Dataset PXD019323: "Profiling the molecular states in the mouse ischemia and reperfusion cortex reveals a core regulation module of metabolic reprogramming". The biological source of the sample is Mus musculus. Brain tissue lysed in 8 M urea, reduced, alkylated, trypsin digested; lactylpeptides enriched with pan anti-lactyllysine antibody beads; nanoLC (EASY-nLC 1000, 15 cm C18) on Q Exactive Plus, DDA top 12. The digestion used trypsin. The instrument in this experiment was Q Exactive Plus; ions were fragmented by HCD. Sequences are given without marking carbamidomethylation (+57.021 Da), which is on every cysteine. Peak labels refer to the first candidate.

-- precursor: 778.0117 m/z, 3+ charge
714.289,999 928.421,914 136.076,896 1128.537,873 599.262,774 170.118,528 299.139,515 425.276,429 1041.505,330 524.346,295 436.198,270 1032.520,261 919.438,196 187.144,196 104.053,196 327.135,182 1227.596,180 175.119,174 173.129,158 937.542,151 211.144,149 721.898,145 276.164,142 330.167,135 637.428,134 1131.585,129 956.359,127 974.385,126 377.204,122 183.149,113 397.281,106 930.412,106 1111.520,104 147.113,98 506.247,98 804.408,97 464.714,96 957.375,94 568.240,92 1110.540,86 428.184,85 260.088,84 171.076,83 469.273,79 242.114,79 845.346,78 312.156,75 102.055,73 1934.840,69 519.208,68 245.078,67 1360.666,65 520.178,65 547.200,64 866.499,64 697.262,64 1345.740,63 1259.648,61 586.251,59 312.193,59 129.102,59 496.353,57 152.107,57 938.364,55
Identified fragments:
- y1 +R, 175.119
- y2 +T, 276.164
- y3 +C, 436.198
- y4 +Y, 599.262
- y5 +D, 714.289
- y6 +K[hydroxyisobutyryl], 928.421
- y6 2+, 464.714
- y7 +L, 1041.505
- y8 +S, 1128.537
- y9 +V, 1227.596
- b2 +YY, 327.135
- b3 +T, 428.184
- b5 +SA, 586.251
- b9, 974.385
- y5-NH3, 697.262
- y8-NH3, 1111.520
- b5-H2O, 568.240
- b9-H2O, 956.359
- a2, 299.139
- internal-DE, 245.078
- internal-SGD, 260.088
- internal-K[hydroxyisobutyryl]D, 330.167
- Imm-E, 102.055
- Imm-M, 104.053
- Imm-Y, 136.076
Best match: YYTSASGDEMVSLK[hydroxyisobutyryl]DYCTR
ID confidence: 90%
PTMs: hydroxyisobutyrylation on K14 | Mass error: +4.2 ppm | Bonds covered: 13 of 18 | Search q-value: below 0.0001 | From protein: Heat shock protein HSP 90-alpha (Hsp90aa1, P07901) | Protein positions: 466-484 | Organism: Mus musculus | Residues the ladder does not order: S4-A5, S6-E9